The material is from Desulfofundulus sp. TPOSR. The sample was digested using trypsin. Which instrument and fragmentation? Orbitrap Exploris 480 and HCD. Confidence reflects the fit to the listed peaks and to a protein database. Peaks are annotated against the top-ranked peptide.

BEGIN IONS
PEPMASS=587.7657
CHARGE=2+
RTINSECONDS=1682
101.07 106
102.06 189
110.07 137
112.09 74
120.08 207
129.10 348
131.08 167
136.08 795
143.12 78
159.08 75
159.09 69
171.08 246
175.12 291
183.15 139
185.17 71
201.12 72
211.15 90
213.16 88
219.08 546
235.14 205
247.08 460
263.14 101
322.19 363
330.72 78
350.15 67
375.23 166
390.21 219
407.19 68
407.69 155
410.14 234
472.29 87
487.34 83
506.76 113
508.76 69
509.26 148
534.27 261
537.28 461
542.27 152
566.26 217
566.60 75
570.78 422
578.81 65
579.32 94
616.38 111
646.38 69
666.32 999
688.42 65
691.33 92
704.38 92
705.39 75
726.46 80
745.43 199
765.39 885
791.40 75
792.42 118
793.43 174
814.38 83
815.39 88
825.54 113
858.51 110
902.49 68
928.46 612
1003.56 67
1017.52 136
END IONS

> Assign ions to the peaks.
mz,ion
102.06,immonium E
112.09,immonium R-NH3
120.08,immonium F
131.08,int(GT-CO)
136.08,immonium Y
159.08,int(GT)
175.12,y1
219.08,a2
235.14,int(YV-CO)
247.08,b2
263.14,int(YV)
390.21,y4
410.14,b3
537.28,y5
666.32,y6
765.39,y7
928.46,y8

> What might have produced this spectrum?
DMYVEFGGTR (0.99)

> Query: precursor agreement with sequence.
Theory gives m/z 587.7635; the error is then +3.7 ppm.

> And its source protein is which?
CO-methylating acetyl-CoA synthase (SAMN02745219_00980, A0A1M6DN89, Desulfofundulus thermosubterraneus), residues 340 to 349; the same sequence is also encoded elsewhere (other genes: 1).

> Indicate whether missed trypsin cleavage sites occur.
No missed cleavages.

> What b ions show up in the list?
b2 and b3.